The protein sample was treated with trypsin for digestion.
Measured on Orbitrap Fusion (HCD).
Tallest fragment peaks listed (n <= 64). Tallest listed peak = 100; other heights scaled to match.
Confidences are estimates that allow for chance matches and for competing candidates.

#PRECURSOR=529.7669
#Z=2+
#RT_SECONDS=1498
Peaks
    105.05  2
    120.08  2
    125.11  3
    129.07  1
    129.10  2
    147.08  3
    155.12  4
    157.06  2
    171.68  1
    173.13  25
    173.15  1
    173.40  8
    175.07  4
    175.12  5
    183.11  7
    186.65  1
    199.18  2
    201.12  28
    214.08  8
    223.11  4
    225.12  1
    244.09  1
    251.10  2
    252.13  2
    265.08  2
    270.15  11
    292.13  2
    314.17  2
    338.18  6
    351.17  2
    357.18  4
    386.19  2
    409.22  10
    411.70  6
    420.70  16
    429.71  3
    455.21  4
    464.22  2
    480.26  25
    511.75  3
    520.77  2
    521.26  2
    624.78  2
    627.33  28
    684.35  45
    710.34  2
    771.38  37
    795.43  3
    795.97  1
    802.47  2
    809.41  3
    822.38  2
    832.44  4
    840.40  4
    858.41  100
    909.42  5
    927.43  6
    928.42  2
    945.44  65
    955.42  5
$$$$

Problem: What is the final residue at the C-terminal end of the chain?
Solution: R = arginine.

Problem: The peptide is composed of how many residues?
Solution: Residues: 10.

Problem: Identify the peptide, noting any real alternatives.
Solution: LSSSGFAAYR
Confidence in the match: firm

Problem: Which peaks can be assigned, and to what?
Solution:
mz,ion
858.41,y8
945.44,y9
684.35,y6
771.38,y7
201.12,b2
627.33,y5
480.26,y4
173.13,a2
420.70,y8-H2O^2
270.15,b3-H2O
409.22,y3
183.11,b2-H2O
927.43,y9-H2O
338.18,y2
175.12,y1
357.18,b4-H2O
175.07,SS internal
840.40,y8-H2O
147.08,SS-CO internal
429.71,y8^2
314.17,y5^2
120.08,imm. F
520.77,prec-H2O^2
157.06,SS-H2O internal
386.19,y7^2
521.26,prec-NH3^2
292.13,SGF internal
928.42,y9-NH3
464.22,y9-H2O^2

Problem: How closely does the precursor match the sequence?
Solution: m/z calculated: 529.7669. Resulting error: 0.0 ppm.

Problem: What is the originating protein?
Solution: Putative diguanylate cyclase YfiN (yfiN, A0A0D8FU95), residues 297 to 306.

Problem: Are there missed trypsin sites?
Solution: No, none.

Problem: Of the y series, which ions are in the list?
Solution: y1, y2, y3, y4, y5, y6, y7, y8 and y9.